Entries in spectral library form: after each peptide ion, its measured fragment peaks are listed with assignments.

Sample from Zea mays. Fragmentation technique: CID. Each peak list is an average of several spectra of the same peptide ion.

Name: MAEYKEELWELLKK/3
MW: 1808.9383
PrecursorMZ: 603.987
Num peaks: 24
201.083 5
213.084 10
217.080 7
242.184 7
259.108 6
265.115 5
275.204 12 y2
421.170 4
501.371 9 y4
504.275 85
522.270 5
544.238 6
544.341 7
594.302 87
594.816 71
617.359 100
630.416 14 y5
658.378 10 y10++
739.913 12 y11++
750.323 7
795.925 5 y12-NH3++
804.435 18 y12++
816.492 13 y6
839.950 29 y13++
Assignment confidence: secure